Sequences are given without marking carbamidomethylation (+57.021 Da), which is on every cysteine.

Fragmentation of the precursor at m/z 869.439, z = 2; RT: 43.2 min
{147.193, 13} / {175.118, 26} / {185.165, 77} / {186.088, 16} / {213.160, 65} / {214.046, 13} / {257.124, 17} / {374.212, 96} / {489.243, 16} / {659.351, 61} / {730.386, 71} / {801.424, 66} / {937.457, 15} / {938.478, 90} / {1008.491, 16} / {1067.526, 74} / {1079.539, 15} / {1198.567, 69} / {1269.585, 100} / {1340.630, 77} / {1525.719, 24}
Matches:
1. IVGQAAMEHAAGLDAQR, very strong, 99%
Mods: none; Formula: C72H120N24O24S; Cleavages seen: 12 of 16; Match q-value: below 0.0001; Measured neutral mass: 1736.863 Da
Peak identities: 175.118 y1; 185.165 a2; 186.088 GQ internal; 213.160 b2; 257.124 GQA internal; 374.212 y3; 489.243 y4; 659.351 y6; 730.386 y7; 801.424 y8; 937.457 b9; 938.478 y9; 1008.491 b10; 1067.526 y10; 1079.539 b11; 1198.567 y11; 1269.585 y12; 1340.630 y13; 1525.719 y15

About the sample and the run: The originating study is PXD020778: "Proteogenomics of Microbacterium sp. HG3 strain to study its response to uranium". The analysed material came from Microbacterium sp. Experimental condition: strain: HG3. Cleaved with trypsin. What were the spectra measured on? Q Exactive HF.